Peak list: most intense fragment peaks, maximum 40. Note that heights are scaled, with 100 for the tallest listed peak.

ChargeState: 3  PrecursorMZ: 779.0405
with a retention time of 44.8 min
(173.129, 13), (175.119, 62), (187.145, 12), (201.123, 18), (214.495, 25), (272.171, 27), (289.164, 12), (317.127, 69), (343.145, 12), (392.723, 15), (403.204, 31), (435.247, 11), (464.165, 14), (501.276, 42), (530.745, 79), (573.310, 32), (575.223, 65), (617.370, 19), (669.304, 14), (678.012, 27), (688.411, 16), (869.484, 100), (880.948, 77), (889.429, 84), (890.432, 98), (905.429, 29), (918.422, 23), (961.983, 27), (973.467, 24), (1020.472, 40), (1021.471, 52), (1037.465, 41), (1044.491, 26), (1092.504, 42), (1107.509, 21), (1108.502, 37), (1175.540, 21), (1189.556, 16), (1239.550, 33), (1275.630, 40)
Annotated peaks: y1 +R = 175.119 | y5 = 501.276 | y9 = 869.484 | y9++ = 435.247 | y12 +YNE = 1275.630 | y16++ = 880.948 | y18+++ +RD = 678.012 | b5 = 575.223 | b9++ = 530.745 | b11++ +YN = 669.304
Possible peptides:
* MGDRDLRTDYNEPGTIPSAAR [fairly confident]
Mods: none
Calculated mass: 2334.1023 Da
Error: -1.1 ppm
Intensity explained: 36%
Bonds covered: 7 of 20
Species: Mus musculus
Apparently also in the isolation window: MGQM(ox)AMGGAMGINNR, charge 2, m/z 777.84; its peaks: y2 = 289.164 | b3 = 317.127 | y3 = 403.204 | b4 = 464.165 | y5 = 573.310 | y9 = 889.429 | y10 = 1020.472

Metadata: This one is from Mus musculus. The sample: material: nuclear extract; extract: GFP-trap immunoprecipitate. Proteins were proteolysed with trypsin. Measured on Q Exactive HF-X (HCD).